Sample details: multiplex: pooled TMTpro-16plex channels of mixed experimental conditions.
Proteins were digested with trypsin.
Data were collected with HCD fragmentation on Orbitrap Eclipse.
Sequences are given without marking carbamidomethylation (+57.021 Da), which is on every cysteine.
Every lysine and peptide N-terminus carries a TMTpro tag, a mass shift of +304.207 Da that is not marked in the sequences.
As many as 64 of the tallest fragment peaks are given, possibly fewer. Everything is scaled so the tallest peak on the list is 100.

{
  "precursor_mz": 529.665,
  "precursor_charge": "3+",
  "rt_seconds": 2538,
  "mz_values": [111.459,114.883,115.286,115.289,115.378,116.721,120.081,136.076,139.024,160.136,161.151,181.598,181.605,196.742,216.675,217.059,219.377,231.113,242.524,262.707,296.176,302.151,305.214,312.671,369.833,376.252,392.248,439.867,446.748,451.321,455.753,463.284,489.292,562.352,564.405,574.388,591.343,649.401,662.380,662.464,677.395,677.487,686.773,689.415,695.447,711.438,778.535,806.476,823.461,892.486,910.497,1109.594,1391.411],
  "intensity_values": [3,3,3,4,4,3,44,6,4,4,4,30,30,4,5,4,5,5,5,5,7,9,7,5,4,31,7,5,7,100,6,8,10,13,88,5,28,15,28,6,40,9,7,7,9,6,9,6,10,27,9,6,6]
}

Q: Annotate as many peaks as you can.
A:
- 451.32: y1
- 564.41: y2
- 677.49: y3
- 778.54: y4
- 392.25: b1
- 463.28: b2
- 591.34: b3
- 662.38: b4
- 910.50: b6
- 892.49: b6-H2O
- 120.08: imm F
- 305.21: intact tag

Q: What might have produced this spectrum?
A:
1. SAQAFTLLK, probability 0.99

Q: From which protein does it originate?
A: Nuclear RNA export factor 1 (Nxf1, Q99JX7), residues 598 to 606.